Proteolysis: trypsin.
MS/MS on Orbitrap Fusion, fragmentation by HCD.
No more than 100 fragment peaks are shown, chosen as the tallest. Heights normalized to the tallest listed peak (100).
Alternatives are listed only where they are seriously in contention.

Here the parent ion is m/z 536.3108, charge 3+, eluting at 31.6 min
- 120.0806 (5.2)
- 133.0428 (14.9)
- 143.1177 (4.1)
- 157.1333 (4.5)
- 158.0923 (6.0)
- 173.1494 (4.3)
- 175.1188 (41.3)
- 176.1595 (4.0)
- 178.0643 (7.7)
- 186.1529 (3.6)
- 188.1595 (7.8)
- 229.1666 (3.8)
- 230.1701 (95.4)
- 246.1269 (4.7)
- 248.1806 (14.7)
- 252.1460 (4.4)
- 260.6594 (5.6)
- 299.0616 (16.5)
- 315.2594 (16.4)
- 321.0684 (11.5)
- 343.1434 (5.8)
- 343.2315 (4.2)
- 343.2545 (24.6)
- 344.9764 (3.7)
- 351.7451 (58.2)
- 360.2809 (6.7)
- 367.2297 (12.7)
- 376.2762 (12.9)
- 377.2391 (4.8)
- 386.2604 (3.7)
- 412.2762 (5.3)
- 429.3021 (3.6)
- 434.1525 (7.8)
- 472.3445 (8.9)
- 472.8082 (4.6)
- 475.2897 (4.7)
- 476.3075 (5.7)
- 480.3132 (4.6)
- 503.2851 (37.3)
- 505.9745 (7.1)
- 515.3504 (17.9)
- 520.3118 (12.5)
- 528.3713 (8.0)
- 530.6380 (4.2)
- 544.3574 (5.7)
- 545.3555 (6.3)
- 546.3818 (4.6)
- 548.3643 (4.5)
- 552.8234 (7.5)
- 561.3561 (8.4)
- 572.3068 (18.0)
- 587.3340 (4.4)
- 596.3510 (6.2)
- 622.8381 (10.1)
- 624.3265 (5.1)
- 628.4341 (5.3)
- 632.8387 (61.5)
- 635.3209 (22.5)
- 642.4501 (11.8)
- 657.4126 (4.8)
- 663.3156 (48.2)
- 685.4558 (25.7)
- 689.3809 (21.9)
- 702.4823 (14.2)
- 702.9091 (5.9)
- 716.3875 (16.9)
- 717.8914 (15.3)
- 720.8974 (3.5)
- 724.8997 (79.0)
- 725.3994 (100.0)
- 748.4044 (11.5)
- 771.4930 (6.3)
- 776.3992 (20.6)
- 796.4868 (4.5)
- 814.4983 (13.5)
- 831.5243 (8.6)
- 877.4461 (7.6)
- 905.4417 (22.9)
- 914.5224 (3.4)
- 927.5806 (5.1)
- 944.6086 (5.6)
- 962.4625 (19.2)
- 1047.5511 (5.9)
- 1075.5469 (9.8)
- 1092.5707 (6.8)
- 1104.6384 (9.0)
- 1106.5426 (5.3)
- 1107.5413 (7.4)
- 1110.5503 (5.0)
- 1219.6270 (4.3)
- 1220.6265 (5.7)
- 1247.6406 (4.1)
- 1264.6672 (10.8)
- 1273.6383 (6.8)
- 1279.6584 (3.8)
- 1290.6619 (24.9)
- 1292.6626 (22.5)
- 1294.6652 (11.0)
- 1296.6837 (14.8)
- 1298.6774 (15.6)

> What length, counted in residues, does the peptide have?
9 residues.

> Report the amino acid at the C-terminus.
Arginine, symbol R.

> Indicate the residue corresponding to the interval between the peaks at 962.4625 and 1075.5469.
Gap 113.0844: leucine or isoleucine (L/I), residue mass 113.0841.

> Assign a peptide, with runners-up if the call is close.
{"[+229.1629]-IC[+57.0215]C[+57.0215]LEGLK[+229.1629]R": "confident, 99%"}

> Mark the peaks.
133.0428 imm(C(cam)) | 158.0923 y1-NH3 | 175.1188 y1 | 230.1701 intact tag | 315.2594 a1 | 343.2315 y4-NH3(2+) | 343.2545 b1 | 351.7451 y4(2+) | 434.1525 int. C[+57.0215]C[+57.0215]L | 472.8082 y6(2+) | 475.2897 a2 | 503.2851 b2 | 515.3504 y2-NH3 | 528.3713 int. GLK[+229.1629] | 530.6380 prec-NH3(3+) | 552.8234 y7(2+) | 624.3265 y8-NH3(2+) | 628.4341 y3-NH3 | 632.8387 y8(2+) | 635.3209 a3 | 657.4126 int. EGLK[+229.1629] | 663.3156 b3 | 685.4558 y4-NH3 | 702.4823 y4 | 748.4044 a4 | 776.3992 b4 | 814.4983 y5-NH3 | 831.5243 y5 | 877.4461 a5 | 905.4417 b5 | 927.5806 y6-NH3 | 944.6086 y6 | 962.4625 b6 | 1047.5511 a7 | 1075.5469 b7 | 1104.6384 y7 | 1247.6406 y8-NH3 | 1264.6672 y8

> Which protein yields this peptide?
Voltage-dependent calcium channel gamma-8 subunit (Cacng8, Q8VHW5), residues 89 to 97.

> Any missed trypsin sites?
Yes: after K8 (1 in all).

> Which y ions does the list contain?
y1, y4, y5, y6, y7 and y8.